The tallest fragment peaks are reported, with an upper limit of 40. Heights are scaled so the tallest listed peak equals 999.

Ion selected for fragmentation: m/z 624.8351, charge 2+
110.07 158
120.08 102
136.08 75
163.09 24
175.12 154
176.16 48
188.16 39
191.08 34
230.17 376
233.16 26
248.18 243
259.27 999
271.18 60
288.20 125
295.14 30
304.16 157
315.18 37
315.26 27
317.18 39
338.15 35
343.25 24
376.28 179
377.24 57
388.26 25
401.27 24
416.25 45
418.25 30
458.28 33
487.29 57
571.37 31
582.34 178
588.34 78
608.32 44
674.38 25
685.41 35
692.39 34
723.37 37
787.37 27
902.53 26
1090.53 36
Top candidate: [TMT6plex]-WAPFVDER (prob. 90%)
Formula: C56[13C]4H86N13[15N]O15
Theoretical neutral mass: 1247.6502 Da
Mass error: +4.4 ppm
Cleavages seen: 4 of 7
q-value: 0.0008
Protein: Uncharacterized FAD-linked oxidoreductase YvdP (yvdP, O06997)
Order not shown by the fragments: P3-D6
Fragment matches: 120.08 imm F, 175.12 y1, 230.17 intact tag, 304.16 y2, 388.26 a1, 416.25 b1, 487.29 b2

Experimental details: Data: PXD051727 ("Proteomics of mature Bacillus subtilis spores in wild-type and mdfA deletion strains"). Material from Bacillus subtilis PY79 was analysed. Conditions of this sample: strain: PY79; material: mature spores; extract: high pH reversed-phase peptide fraction; fraction: 5. Proteolysis: trypsin. Instrument = Orbitrap Fusion.